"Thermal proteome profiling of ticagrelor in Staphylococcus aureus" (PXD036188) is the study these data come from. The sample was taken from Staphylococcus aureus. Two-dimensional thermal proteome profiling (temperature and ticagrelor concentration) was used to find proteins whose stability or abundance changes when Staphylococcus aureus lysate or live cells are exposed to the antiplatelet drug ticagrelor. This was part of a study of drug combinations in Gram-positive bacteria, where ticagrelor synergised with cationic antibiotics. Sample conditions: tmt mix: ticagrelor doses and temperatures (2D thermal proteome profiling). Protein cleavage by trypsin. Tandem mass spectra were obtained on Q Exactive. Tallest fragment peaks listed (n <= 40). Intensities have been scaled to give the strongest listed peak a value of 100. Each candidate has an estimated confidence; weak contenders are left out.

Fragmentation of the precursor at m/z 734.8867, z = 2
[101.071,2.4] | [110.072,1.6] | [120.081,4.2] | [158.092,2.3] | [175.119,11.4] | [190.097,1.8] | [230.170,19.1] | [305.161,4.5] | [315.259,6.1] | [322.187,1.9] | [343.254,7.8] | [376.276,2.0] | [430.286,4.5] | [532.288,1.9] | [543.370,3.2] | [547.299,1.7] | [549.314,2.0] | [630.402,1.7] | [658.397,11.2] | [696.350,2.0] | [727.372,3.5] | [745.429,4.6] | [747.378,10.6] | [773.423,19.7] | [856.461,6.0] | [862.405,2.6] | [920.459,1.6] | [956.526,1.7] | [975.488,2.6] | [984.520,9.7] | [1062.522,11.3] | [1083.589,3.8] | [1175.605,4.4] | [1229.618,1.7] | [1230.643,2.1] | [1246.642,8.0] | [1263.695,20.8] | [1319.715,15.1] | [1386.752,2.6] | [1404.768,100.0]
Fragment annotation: 175.12 [y1], 322.19 [y2], 549.31 [y4], 696.35 [y5], 343.25 [b1], 430.29 [b2], 543.37 [b3], 658.40 [b4], 773.42 [b5], 920.46 [b6], 158.09 [y1-NH3], 305.16 [y2-NH3], 532.29 [y4-NH3], 747.38 [y6-CH4SO], 862.41 [y7-CH4SO], 975.49 [y8-CH4SO], 1062.52 [y9-CH4SO], 856.46 [b6-CH4SO], 984.52 [b7-CH4SO], 1083.59 [b8-CH4SO], 315.26 [a1], 630.40 [a4], 745.43 [a5], 101.07 [imm. Q], 120.08 [imm. F], 230.17 [cleaved tag]
Candidate: (+229.16)-LSLDDM(+15.99)QVFR
Estimated probability: 99%
Modified residues: a TMT 6/10/11-plex tag on the N-terminus and oxidation on M6
Molecular formula: C61[13C]4H106N15[15N]O20S
Error: -0.4 ppm
Bond coverage: 8 of 9
Residues whose order the peaks leave open: Q7-V8